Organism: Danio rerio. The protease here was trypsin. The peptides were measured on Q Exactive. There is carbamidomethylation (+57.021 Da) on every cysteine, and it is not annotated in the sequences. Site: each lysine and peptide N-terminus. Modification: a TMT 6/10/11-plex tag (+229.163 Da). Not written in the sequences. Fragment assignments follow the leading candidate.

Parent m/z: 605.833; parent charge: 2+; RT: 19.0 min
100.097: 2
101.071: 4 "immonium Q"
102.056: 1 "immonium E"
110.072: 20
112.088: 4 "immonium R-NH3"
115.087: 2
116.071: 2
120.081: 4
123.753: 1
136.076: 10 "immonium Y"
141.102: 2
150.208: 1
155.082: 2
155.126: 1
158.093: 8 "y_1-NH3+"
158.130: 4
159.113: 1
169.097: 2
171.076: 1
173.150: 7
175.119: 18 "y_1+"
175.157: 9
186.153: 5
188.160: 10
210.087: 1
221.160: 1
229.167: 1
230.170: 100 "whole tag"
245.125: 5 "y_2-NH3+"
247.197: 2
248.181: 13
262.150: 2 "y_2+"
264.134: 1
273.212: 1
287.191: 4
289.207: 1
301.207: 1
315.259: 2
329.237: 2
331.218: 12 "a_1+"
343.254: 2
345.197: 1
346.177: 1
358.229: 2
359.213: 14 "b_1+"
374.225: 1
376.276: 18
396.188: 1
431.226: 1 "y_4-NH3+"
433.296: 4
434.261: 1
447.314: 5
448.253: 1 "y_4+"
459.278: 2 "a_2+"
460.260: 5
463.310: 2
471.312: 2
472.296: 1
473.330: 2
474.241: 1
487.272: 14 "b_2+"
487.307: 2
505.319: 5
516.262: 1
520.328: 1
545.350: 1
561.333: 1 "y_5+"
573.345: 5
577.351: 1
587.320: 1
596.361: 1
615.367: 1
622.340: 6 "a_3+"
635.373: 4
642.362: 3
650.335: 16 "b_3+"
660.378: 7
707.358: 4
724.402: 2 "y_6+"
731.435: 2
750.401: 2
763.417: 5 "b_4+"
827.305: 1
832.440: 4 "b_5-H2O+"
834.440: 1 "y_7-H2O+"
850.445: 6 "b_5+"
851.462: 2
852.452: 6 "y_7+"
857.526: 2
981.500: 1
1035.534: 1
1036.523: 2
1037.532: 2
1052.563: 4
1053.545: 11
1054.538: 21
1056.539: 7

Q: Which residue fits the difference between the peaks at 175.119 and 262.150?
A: The two peaks differ by 87.031; this matches serine (S), residue mass 87.032.

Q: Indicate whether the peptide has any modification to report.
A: Modifications to report: none.

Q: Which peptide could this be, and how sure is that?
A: EQYISVSR
Certainty: 0.99